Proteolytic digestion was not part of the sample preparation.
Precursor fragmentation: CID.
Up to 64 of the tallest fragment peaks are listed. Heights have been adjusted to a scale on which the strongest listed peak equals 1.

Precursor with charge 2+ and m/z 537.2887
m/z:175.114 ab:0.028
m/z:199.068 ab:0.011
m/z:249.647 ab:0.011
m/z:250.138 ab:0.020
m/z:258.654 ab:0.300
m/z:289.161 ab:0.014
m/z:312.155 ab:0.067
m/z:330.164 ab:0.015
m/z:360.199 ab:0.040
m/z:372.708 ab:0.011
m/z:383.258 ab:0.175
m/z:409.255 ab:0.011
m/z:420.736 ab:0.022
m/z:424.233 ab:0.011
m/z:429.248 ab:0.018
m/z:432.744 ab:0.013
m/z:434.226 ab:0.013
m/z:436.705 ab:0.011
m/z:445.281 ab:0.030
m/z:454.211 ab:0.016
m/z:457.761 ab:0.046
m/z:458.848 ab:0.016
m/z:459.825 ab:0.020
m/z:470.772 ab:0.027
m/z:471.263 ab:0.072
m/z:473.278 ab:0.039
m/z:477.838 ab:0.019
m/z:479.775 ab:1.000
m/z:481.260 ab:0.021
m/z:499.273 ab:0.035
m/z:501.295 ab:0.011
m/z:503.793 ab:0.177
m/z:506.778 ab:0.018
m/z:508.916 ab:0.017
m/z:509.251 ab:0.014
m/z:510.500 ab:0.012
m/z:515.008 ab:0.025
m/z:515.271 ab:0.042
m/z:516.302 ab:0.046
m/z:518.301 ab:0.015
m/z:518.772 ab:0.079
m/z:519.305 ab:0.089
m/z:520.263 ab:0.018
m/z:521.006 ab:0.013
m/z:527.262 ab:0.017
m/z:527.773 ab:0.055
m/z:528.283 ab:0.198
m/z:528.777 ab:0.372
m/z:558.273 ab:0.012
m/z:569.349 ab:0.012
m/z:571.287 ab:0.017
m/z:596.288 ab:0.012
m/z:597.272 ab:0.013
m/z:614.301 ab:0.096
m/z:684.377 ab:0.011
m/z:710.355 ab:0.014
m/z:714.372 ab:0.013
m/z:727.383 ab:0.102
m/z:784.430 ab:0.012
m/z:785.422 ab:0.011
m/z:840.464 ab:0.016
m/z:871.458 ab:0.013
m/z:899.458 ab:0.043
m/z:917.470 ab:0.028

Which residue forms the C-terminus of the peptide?
Arginine [R].

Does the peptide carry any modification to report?
No, there is none to report.

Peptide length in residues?
9 residues long.

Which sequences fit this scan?
1. SELVERGQR, probability 99%

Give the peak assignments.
{"199.07": "b2-H2O", "250.14": "y4-NH3++", "258.65": "y4++", "312.16": "b3-H2O", "330.16": "b3", "360.20": "y3", "372.71": "y6++", "420.74": "y7-NH3++", "429.25": "y7++", "499.27": "y4-NH3", "516.30": "y4", "528.28": "p-H2O++", "528.78": "p-NH3++", "558.27": "b5", "714.37": "b6", "727.38": "y6-NH3", "840.46": "y7-NH3", "871.46": "a8", "899.46": "b8"}

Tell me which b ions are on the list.
b3, b5, b6 and b8.